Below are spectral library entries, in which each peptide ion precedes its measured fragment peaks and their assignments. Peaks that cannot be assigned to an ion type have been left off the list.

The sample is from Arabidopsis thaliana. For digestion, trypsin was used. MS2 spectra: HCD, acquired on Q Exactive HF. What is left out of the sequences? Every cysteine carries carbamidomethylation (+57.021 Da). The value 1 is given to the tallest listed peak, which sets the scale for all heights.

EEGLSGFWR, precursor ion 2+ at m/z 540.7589
(102.055 0.07)[a1] (120.081 0.29)[imm. F] (143.118 0.17)[int GL-CO] (159.092 0.05)[imm. W] (171.113 0.02)[int GL] (175.119 0.13)[y1] (183.113 0.02)[int LS-H2O] (201.124 0.01)[int LS]
(231.097 0.23)[a2] (240.135 0.01)[int GLS-H2O] (241.081 0.26)[b2-H2O] (258.145 0.04)[int GLS] (259.093 0.08)[b2] (298.104 0.10)[b3-H2O] (316.115 0.07)[b3] (344.171 0.06)[y2-NH3]
(361.199 0.13)[y2] (402.712 0.02)[y7-H2O(2+)] (411.188 0.04)[b4-H2O] (491.245 0.02)[y3-NH3] (498.222 0.05)[b5-H2O] (508.264 0.10)[y3] (565.288 0.41)[y4] (634.311 0.02)[y5-H2O]
(652.319 1.00)[y5] (765.402 0.05)[y6] (822.426 0.38)[y7] (951.474 0.02)[y8]
Conf.: 0.99